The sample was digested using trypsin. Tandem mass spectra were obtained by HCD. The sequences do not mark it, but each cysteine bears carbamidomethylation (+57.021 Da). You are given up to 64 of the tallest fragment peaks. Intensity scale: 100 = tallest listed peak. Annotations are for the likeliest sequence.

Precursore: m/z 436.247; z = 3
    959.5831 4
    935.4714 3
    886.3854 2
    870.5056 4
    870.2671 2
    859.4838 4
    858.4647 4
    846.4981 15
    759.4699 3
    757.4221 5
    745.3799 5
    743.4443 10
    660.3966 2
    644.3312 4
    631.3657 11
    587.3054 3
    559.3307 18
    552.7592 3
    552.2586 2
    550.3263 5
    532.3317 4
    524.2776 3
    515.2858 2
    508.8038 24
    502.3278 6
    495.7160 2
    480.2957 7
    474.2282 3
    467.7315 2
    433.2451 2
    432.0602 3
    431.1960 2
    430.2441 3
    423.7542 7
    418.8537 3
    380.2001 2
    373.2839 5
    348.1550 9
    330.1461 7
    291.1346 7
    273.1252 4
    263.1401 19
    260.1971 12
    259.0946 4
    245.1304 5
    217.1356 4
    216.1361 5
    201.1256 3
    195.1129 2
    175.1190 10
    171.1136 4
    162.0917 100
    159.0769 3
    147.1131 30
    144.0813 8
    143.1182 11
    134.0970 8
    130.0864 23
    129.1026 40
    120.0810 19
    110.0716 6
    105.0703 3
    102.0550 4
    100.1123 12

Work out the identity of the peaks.
147.1131 [y1+], 260.1971 [y2+], 373.2839 [y3+], 502.3278 [y4+], 631.3657 [y5+], 759.4699 [y6+], 846.4981 [y7+], 423.7542 [y7++], 959.5831 [y8+], 480.2957 [y8++], 508.8038 [y9++], 559.3307 [y10++], 291.1346 [b2+], 348.1550 [b3+], 467.7315 [b8++], 524.2776 [b9++], 129.1026 [y1-H2O+], 130.0864 [y1-NH3+], 550.3263 [y10-H2O++], 273.1252 [b2-H2O+], 330.1461 [b3-H2O+], 162.0917 [a1+], 263.1401 [a2+], 430.2441 [precursor-H2O+++], 143.1182 [GL-CO internal], 159.0769 [TG internal], 171.1136 [GL internal], 201.1256 [LS internal], 216.1361 [SK internal], 259.0946 [EE internal], 102.0550 [imm(E)], 120.0810 [imm(F)]

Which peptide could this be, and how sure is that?
(ac)-FTGLSKEELLK
How sure: confident, 99%

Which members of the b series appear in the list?
b2, b3, b8 and b9.

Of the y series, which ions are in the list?
y1, y2, y3, y4, y5, y6, y7, y8, y9 and y10.

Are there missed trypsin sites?
Missed cleavages: 1; C-terminal to K6.